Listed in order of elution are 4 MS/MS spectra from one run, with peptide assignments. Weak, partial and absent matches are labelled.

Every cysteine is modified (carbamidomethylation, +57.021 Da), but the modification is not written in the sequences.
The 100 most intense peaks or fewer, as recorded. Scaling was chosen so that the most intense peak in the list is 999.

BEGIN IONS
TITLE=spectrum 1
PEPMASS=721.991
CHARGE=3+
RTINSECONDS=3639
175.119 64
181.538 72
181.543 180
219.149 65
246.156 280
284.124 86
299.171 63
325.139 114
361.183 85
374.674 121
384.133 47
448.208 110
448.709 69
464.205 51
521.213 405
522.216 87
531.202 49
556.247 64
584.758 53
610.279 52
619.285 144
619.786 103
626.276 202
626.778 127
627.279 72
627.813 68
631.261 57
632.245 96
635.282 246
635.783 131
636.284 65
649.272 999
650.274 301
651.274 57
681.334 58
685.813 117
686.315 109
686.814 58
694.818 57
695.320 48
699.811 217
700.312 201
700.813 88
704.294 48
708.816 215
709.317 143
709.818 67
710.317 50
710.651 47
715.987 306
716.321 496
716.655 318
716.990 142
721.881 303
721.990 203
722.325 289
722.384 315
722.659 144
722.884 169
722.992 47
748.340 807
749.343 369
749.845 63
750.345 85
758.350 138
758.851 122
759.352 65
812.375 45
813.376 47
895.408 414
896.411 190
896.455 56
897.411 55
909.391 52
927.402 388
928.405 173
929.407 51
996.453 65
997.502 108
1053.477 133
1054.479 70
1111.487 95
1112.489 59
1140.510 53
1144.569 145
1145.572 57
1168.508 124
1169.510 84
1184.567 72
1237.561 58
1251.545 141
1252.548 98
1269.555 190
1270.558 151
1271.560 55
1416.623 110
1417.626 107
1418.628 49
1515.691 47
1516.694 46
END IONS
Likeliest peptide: GPQ(deam)LFHMDPSGTFVQCDAR (very strong, 98%)
Modifications: deamidation on Q3
Cleavages seen: 14 of 18
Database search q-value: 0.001
Protein match: Proteasome subunit alpha type-5 (PSMA5, P28066)
Species: Homo sapiens
Annotation: y1 = 175.119, y2 = 246.156, b3 = 284.124, y5 2+ = 325.139, y3 = 361.183, y6 2+ = 374.674, int HMD = 384.133, y7 2+ = 448.208, y7 2+ iso1 = 448.709, b8 2+ = 464.205, y4 = 521.213, y4 iso1 = 522.216, int FHMD = 531.202, b10 2+ = 556.247, b11 2+ = 584.758, y11-H2O 2+ = 610.279, y11 2+ = 619.285, y11 2+ iso1 = 619.786, b12-H2O 2+ = 626.276, b12-H2O 2+ iso1 = 626.778, b12-H2O 2+ iso2 = 627.279, y5-H2O = 631.261, y5-NH3 = 632.245, b12 2+ = 635.282, b12 2+ iso1 = 635.783, b12 2+ iso2 = 636.284, y5 = 649.272, y5 iso1 = 650.274, y5 iso2 = 651.274, b6 = 681.334, b13-H2O 2+ = 699.811, b13-H2O 2+ iso1 = 700.312, b13-H2O 2+ iso2 = 700.813, b13 2+ = 708.816, b13 2+ iso1 = 709.317, b13 2+ iso2 = 709.818, b13 2+ iso3 = 710.317, precursor-H2O 3+ = 715.987, precursor-NH3 3+ = 716.321, precursor-NH3 3+ iso1 = 716.655, precursor-NH3 3+ iso2 = 716.990, precursor 3+ = 721.990, precursor 3+ iso1 = 722.325, precursor 3+ iso2 = 722.659, precursor 3+ iso3 = 722.992, y6 = 748.340, y6 iso1 = 749.343, y6 iso2 = 750.345, b14 2+ = 758.350, b14 2+ iso1 = 758.851, b14 2+ iso2 = 759.352, b7 = 812.375, b15-H2O 2+ = 813.376, y7 = 895.408, y7 iso1 = 896.411, y7 iso2 = 897.411, b8-H2O = 909.391, b8 = 927.402, b8 iso1 = 928.405, b8 iso2 = 929.407, y8 = 996.453, y9 = 1053.477, y9 iso1 = 1054.479, b10 = 1111.487, b10 iso1 = 1112.489, y10 = 1140.510, b11 = 1168.508, b11 iso1 = 1169.510, y11 = 1237.561, b12-H2O = 1251.545, b12-H2O iso1 = 1252.548, b12 = 1269.555, b12 iso1 = 1270.558, b12 iso2 = 1271.560, b13 = 1416.623, b13 iso1 = 1417.626, b13 iso2 = 1418.628, b14 = 1515.691, b14 iso1 = 1516.694

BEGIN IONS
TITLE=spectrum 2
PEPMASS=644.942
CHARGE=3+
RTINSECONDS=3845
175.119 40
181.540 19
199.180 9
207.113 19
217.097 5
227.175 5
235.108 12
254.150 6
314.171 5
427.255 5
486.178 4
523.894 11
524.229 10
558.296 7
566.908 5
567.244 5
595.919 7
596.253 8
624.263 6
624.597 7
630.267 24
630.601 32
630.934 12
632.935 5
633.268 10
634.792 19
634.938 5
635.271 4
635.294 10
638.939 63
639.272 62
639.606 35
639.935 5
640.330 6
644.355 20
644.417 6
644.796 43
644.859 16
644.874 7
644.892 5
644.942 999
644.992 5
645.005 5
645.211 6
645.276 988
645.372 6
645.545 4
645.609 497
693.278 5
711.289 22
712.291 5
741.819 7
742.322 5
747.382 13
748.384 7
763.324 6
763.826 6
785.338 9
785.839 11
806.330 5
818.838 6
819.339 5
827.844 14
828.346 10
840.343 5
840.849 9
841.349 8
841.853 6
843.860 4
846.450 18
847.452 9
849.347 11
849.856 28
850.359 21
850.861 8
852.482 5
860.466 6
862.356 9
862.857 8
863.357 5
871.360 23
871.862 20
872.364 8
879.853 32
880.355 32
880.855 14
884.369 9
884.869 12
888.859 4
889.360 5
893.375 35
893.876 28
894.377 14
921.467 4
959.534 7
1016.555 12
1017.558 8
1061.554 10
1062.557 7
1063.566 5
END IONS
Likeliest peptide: unassigned

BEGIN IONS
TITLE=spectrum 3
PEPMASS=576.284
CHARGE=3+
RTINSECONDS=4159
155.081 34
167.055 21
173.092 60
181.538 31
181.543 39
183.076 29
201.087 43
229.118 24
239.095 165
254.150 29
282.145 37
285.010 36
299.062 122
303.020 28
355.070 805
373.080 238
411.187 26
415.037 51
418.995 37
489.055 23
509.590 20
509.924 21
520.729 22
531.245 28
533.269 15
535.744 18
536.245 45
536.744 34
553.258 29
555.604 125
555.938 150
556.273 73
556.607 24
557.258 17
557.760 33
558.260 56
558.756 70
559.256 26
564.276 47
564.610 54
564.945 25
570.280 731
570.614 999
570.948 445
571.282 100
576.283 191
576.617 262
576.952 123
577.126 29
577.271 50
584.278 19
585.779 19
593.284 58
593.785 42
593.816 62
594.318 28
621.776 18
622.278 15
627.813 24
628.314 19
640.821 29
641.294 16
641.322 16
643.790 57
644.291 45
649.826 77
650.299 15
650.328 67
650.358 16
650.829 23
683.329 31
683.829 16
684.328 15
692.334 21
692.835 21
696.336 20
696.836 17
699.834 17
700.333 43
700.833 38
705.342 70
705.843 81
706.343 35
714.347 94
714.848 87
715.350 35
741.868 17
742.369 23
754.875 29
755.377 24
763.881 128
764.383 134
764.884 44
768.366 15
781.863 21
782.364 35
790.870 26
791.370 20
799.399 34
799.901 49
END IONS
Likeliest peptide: unassigned

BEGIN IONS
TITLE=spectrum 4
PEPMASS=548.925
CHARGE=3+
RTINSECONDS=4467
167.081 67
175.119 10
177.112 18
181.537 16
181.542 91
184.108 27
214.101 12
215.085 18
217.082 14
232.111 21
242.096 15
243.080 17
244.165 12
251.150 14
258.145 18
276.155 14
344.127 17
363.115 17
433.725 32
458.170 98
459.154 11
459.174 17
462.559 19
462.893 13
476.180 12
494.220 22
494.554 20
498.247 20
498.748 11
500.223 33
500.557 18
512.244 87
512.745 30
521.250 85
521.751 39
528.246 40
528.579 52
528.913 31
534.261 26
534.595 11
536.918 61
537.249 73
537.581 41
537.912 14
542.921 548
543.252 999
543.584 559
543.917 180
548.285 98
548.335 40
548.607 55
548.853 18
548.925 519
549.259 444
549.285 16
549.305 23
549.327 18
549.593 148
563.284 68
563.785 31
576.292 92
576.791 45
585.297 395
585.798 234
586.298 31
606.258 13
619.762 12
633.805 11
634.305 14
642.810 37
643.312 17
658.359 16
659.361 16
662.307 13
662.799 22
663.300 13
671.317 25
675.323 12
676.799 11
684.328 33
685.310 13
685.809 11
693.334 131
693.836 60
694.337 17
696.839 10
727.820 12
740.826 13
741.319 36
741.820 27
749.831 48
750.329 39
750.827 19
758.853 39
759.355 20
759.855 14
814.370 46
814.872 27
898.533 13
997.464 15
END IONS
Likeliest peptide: no peptide assigned

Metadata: Taxon: Homo sapiens. Recorded for this sample: treatment: in situ SDA crosslinking with UV; fraction: SEC fraction 9. Proteolytic enzyme: trypsin. Mass spectrometer: Orbitrap Eclipse.